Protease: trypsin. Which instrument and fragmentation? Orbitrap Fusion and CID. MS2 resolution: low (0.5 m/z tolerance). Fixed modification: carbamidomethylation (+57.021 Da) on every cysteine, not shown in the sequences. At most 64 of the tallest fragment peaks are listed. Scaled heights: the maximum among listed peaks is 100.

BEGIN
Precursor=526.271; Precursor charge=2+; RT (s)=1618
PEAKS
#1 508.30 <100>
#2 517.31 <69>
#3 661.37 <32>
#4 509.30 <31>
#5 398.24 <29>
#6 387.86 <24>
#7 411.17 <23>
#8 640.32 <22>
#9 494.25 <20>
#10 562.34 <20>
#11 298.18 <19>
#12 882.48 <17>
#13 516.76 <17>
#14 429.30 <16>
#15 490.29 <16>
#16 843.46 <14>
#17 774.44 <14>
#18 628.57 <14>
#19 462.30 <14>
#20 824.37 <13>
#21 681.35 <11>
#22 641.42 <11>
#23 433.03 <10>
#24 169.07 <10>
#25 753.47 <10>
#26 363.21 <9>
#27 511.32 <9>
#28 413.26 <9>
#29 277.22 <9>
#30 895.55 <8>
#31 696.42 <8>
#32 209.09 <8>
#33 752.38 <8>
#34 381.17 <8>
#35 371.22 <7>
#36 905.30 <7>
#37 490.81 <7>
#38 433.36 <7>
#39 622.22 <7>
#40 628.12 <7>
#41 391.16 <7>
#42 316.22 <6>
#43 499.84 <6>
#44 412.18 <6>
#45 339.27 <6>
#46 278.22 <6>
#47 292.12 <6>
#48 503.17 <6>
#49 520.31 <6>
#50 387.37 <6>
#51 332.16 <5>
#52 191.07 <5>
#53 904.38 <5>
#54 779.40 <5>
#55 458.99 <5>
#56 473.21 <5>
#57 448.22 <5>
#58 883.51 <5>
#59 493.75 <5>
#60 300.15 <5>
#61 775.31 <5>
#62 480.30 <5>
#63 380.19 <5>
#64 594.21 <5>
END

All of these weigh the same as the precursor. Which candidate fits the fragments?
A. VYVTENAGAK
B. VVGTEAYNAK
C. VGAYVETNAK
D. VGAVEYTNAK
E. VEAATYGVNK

Option C.

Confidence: 0.99
Peaks accounted for:
517.31 → prec-H2O++
661.37 → y6
562.34 → y5
490.29 → b5
462.30 → a5
824.37 → y7
363.21 → a4
895.55 → y8
433.36 → y4
391.16 → b4
332.16 → y3
448.22 → y8++